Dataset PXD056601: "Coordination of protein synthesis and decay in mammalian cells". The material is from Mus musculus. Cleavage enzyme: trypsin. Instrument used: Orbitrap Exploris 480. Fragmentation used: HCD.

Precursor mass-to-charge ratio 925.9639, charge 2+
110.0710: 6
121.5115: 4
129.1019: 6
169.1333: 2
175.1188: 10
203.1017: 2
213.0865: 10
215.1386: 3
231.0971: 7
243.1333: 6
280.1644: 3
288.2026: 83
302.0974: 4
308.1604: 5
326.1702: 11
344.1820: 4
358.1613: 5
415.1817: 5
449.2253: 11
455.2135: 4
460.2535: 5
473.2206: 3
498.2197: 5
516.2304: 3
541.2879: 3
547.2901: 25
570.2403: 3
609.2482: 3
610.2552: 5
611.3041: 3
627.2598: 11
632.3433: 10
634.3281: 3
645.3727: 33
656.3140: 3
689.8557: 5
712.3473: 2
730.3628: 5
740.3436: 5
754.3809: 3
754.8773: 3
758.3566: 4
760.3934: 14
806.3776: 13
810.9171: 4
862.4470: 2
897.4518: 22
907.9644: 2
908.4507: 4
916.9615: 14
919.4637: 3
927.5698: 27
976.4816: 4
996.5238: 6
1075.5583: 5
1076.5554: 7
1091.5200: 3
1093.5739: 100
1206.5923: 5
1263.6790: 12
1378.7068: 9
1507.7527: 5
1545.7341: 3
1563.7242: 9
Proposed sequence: ETLEDGLPVHDGKGDIR
Confidence: 0.99
Competing matches: none
Calculated monoisotopic mass: 1849.9170 Da
Matched intensity: 81%
Bonds covered: 12 of 16
Protein match: Heme oxygenase 2 (Hmox2, O70252)
Protein's organism: Mus musculus
Residues whose order the peaks leave open: E1-T2, G6-L7, G12-K13, G14-D15
Peak annotations:
H immonium: 110.07
y1: 175.12
a2: 203.10
b2-H2O: 213.09
int. TL: 215.14
b2: 231.10
int. LE: 243.13
y2: 288.20
int. EDG: 302.10
b3-H2O: 326.17
b3: 344.18
int. LED: 358.16
int. LEDG: 415.18
y8^2+: 449.23
b4-H2O: 455.21
y4: 460.25
b4: 473.22
y10^2+: 547.29
b5-H2O: 570.24
b6-H2O: 627.26
y12^2+: 632.34
int. PVHDGK: 634.33
y6: 645.37
y13^2+: 689.86
a7: 730.36
b7-H2O: 740.34
y14^2+: 754.38
y14^2+ iso1: 754.88
b7: 758.36
y7: 760.39
y15^2+: 810.92
y8: 897.45
precursor-H2O^2+: 916.96
y9: 996.52
y10-H2O: 1075.56
y10-NH3: 1076.56
y10: 1093.57
y12: 1263.68
y13: 1378.71
y14: 1507.75
b15: 1563.72